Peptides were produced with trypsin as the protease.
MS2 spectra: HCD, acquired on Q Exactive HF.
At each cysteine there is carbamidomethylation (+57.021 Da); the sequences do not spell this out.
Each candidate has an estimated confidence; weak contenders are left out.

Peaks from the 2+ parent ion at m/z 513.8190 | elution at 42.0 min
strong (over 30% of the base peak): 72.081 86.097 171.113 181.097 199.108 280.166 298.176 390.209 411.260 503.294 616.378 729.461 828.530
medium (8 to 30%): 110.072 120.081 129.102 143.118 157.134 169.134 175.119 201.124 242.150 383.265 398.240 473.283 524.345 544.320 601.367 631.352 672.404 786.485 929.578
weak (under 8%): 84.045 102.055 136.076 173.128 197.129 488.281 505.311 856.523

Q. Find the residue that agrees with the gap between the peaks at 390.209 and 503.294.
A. Spacing 113.085 -> leucine or isoleucine (L/I), residue mass 113.084.

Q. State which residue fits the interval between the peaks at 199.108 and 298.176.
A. The step is 99.068; valine (V) has residue mass 99.068 and matches it.

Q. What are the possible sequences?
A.
- PTVLILGASR (prob. 0.99)

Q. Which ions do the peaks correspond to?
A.
- 175.119: y_1+
- 390.209: y_4+
- 503.294: y_5+
- 616.378: y_6+
- 729.461: y_7+
- 828.530: y_8+
- 929.578: y_9+
- 199.108: b_2+
- 298.176: b_3+
- 411.260: b_4+
- 524.345: b_5+
- 181.097: b_2-H2O+
- 280.166: b_3-H2O+
- 171.113: a_2+
- 383.265: a_4+
- 173.128: int(TV-CO)
- 201.124: int(TV)
- 242.150: int(LGA)
- 72.081: Imm-V
- 86.097: Imm-L/I

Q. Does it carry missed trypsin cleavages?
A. No.

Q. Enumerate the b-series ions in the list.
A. b2, b3, b4 and b5.

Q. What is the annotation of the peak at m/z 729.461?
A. The m/z 729.461 peak is y_7+, meaning the last 7 residues (LILGASR), charge 1+.